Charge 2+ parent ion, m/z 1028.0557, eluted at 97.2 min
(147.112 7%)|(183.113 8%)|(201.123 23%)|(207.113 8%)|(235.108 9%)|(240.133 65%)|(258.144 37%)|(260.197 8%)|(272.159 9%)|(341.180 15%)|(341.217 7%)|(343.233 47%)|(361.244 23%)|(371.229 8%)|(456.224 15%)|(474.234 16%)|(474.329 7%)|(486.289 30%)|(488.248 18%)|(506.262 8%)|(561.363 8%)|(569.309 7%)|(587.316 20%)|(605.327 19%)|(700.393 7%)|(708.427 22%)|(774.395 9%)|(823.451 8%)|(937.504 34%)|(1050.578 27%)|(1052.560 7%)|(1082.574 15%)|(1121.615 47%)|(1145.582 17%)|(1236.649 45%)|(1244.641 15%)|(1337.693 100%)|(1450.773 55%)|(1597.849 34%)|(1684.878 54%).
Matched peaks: 147.112 (y1 +K), 260.197 (y2 +L), 361.244 (y3 +T), 474.329 (y4 +L), 561.363 (y5 +S), 708.427 (y6 +F), 823.451 (y7 +D), 937.504 (y8 +N), 1050.578 (y9 +L), 1121.615 (y10 +A), 1236.649 (y11 +D), 1337.693 (y12 +T), 1450.773 (y13 +I), 1597.849 (y14 +F), 1684.878 (y15 +S), 201.123 (b2 +VT), 258.144 (b3 +G), 371.229 (b4 +I), 605.327 (b6 +SF), 343.233 (y3-H2O), 183.113 (b2-H2O), 240.133 (b3-H2O), 587.316 (b6-H2O), 700.393 (b7-H2O), 207.113 (int SF-CO), 235.108 (int SF), 272.159 (int TGI)
Top hit: VTGISFITDALNDFSLTLK
Posterior probability: 0.99
Mods: none
Chemical formula: C94H151N21O30
Mass error: +1.6 ppm
Backbone bonds with an ion: 17 of 18
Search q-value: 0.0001
Protein: rRNA biogenesis protein RRP5 (RRP5, Q05022)
Residues the ladder does not order: V1-T2

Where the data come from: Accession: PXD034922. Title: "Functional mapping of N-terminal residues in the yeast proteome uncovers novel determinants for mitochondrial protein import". The material is from Saccharomyces cerevisiae. Experimental condition: strain: BY4741; material: cells; genotype: NAT3-protein A tagged; treatment: bait Nat3p (NatB); extract: IgG affinity purification of translating ribosomes (sel-TRAP). Proteolysis: trypsin. Note that the data were acquired on Q Exactive with HCD fragmentation.